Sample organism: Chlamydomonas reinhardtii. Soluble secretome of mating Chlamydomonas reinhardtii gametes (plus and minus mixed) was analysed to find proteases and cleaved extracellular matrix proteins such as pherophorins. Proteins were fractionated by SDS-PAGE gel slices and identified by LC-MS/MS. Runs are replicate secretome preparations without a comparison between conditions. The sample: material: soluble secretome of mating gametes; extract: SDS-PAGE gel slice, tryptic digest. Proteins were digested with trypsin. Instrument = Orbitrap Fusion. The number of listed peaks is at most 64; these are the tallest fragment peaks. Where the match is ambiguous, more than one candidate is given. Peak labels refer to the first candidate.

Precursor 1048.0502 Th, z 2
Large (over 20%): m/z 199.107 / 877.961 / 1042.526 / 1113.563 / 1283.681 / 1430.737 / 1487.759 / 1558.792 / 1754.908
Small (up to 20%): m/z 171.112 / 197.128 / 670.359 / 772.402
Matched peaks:
y12	1042.526
y13 +A	1113.563
y16 +FGL	1430.737
y17 +G	1487.759
y18 +A	1558.792
y20 +PV	1754.908
y20++	877.961
internal VA	171.112
internal PV	197.128
internal PT	199.107
Interpretation: AAPTPVAGFGLAGGGVEAGAATPR [strong, 90%]
Theoretical neutral mass: 2094.0858 Da
Bond coverage: 6 of 23
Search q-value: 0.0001
From protein: UV-B photoreceptor (CHLRE_05g230600v5, A0A141CN32)
Residues: 313-336
Measured neutral mass: 2094.086 Da